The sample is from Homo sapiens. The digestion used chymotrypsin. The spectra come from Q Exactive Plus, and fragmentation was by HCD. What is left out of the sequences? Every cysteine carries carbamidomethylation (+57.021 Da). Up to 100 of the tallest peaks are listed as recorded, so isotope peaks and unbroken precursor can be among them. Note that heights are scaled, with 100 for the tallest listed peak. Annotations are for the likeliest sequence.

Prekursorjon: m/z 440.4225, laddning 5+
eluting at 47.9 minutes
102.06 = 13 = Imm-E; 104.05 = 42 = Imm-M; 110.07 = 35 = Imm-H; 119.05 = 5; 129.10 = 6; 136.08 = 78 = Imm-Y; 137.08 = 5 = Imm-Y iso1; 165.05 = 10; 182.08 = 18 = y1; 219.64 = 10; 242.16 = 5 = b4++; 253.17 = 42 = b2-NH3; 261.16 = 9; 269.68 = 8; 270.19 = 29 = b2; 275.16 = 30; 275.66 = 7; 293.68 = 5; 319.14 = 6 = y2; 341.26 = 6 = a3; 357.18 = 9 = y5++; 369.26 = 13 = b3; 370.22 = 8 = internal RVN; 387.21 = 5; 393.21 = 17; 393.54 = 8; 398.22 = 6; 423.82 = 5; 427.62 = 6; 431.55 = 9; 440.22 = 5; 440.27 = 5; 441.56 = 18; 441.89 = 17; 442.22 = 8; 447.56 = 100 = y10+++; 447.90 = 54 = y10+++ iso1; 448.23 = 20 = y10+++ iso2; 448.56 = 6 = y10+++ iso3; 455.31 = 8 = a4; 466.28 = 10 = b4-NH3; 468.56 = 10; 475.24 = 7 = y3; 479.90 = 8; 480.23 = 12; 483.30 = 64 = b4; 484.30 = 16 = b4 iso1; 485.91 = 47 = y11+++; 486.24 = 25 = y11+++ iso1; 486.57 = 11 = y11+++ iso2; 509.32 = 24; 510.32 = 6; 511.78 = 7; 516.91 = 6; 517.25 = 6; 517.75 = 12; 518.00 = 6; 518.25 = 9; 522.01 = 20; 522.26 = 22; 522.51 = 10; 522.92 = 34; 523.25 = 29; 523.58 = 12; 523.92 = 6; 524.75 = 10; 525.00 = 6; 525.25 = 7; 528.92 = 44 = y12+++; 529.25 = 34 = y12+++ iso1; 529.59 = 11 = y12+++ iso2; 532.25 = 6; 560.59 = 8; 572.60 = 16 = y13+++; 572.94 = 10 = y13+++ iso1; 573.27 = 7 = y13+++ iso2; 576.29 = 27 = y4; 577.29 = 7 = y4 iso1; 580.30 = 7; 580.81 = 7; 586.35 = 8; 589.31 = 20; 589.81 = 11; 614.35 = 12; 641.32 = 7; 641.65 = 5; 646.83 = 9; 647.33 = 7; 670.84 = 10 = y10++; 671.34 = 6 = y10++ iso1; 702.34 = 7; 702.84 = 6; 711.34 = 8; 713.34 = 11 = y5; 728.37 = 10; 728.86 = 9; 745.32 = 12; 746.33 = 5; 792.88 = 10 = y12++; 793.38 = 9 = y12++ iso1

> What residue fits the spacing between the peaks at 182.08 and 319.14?
A gap of 137.06 fits histidine (H), residue mass 137.06.

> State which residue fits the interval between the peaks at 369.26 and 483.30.
The match is asparagine (N): gap 114.04, residue mass 114.04.

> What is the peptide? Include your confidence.
IRVNMEDLREQTHTRHY
Certainty: confident, 99%
Runners-up: n/a